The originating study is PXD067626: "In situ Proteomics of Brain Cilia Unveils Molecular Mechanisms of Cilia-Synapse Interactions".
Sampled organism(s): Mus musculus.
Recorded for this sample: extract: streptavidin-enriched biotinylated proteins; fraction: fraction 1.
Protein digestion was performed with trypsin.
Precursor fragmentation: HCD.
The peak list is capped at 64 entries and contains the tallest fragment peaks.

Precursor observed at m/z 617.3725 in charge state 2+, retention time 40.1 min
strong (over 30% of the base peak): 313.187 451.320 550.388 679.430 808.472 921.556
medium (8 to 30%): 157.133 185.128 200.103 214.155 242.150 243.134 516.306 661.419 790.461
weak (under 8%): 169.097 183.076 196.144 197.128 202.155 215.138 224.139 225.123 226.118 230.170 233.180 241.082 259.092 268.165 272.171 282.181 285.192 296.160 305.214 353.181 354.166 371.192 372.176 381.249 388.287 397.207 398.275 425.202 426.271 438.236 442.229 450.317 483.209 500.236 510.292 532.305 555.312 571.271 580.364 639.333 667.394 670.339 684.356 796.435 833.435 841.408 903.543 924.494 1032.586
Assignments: 451.32 y1 +K[TMTpro] | 550.39 y2 +V | 679.43 y3 +E | 808.47 y4 +E | 921.56 y5 +L | 185.13 b2 +IA | 313.19 b3 +Q | 426.27 b4 +L | 555.31 b5 +E | 684.36 b6 +E | 661.42 y3-H2O | 790.46 y4-H2O | 903.54 y5-H2O | 1032.59 y6-NH3 | 516.31 y6-H2O++ | 296.16 b3-NH3 | 157.13 a2 | 285.19 a3 | 398.28 a4 | 200.10 AQ internal | 214.16 QL-CO internal | 215.14 LE-CO internal | 225.12 LE-H2O internal | 241.08 EE-H2O internal | 242.15 QL internal | 243.13 LE internal | 259.09 EE internal | 353.18 QLE-H2O internal | 354.17 LEE-H2O internal | 371.19 QLE internal | 372.18 LEE internal | 442.23 AQLE internal | 500.24 QLEE internal | 305.21 intact tag
Ranking:
- IAQLEEVK[TMTpro] [99%]
Elemental formula: C49[13C]7H97N11[15N]2O17; Calculated mass: 1232.7301 Da; Mass error: +0.3 ppm; Share of listed intensity explained: 86%; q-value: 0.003; Residues the ladder does not order: I1-A2